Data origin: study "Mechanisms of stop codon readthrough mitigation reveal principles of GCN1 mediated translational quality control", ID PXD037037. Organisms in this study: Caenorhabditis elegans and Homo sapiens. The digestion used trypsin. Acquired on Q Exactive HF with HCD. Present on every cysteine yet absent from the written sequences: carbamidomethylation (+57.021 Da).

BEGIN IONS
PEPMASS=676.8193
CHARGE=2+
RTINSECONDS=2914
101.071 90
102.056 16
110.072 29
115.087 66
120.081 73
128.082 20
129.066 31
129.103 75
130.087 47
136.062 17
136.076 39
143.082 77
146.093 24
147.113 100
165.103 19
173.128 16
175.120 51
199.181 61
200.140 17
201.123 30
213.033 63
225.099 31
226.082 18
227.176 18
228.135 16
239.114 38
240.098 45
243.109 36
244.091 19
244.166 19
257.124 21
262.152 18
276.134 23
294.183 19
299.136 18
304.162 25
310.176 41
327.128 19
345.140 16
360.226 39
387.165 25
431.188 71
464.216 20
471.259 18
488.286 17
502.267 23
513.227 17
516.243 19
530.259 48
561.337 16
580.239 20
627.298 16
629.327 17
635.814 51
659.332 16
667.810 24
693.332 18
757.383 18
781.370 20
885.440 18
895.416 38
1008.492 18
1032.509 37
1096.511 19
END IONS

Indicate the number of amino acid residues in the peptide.
It contains 12 residues.

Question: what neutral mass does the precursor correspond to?
M = (m/z − 1.00728) × 2 = 1351.624 Da.

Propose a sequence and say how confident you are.
AASDLNDQEVYK
Probability: 0.99

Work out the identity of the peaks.
147.11  y(1)
310.18  y(2)
781.37  y(6)
895.42  y(7)
1008.49  y(8)
143.08  b(2)
345.14  b(4)
129.10  y(1)-18
130.09  y(1)-17
327.13  b(4)-18
115.09  a(2)
667.81  prec-18^2+
101.07  immonium Q
102.06  immonium E
136.08  immonium Y

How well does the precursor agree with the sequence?
theoretical_mz=676.8201; error=-1.1 ppm.

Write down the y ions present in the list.
y1, y2, y6, y7 and y8.

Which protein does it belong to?
Phenylalanine--tRNA ligase beta subunit (fars-3, Q19713, Caenorhabditis elegans), residues 53 to 64.